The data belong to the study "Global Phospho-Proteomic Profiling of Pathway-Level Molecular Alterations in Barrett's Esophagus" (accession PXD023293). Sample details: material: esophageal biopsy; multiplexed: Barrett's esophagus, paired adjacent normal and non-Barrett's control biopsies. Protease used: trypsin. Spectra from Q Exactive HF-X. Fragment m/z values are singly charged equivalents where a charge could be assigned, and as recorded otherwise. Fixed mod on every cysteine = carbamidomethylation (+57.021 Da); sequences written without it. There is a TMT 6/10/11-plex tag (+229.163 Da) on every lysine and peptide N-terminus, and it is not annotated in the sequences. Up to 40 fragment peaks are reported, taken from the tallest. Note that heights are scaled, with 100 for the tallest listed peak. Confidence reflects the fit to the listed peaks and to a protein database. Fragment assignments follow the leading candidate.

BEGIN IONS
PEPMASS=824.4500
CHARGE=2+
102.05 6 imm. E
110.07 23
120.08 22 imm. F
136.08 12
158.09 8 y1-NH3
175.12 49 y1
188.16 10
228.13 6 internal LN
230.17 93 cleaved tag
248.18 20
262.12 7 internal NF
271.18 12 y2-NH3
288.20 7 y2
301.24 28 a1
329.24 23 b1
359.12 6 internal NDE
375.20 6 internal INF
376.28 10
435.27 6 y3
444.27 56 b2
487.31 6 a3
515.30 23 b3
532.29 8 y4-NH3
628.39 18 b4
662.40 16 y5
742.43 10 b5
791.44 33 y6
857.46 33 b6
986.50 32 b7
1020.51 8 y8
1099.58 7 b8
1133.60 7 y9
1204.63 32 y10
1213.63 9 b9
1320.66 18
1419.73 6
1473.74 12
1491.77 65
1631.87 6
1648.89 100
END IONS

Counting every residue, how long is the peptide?
Its length is 12 residues.

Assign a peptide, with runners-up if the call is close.
  VDALNDEINFLR - 99%